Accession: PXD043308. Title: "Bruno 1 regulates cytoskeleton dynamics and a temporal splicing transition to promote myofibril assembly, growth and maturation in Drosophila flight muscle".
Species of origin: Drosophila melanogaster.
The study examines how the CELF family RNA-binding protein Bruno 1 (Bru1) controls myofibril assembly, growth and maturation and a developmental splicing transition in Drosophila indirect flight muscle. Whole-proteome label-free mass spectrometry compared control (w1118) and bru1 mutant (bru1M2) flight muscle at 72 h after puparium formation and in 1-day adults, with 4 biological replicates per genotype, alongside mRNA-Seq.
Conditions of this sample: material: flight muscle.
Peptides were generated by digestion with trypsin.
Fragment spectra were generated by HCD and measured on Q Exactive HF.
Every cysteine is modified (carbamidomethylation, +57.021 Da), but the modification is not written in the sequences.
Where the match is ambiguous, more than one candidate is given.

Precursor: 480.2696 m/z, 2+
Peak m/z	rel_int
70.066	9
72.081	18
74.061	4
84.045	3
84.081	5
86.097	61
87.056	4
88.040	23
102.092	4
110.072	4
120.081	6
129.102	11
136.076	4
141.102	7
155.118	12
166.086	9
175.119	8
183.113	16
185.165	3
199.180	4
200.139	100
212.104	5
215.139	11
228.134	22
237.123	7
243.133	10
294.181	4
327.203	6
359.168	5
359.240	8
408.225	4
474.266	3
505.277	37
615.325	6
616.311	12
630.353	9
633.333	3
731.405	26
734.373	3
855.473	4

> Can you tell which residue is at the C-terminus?
That is lysine (K).

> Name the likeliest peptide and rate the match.
1) NLVQPNFK (very strong)

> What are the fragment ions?
imm(P) (70.07) | imm(V) (72.08) | imm(Q-NH3) (84.05) | imm(K-NH3) (84.08) | imm(L/I) (86.10) | a1 (87.06) | imm(F) (120.08) | y1-H2O (129.10) | a2 (200.14) | int. PN (212.10) | b2 (228.13) | y2 (294.18) | b3 (327.20) | y3 (408.23) | y4 (505.28) | y5-NH3 (616.31) | y5 (633.33)

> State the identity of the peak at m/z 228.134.
m/z 228.134 is due to b2, that is, the first 2 residues (NL), charge 1+.

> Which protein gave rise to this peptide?
Babos, isoform A (babos, Q9W258), residues 110 to 117.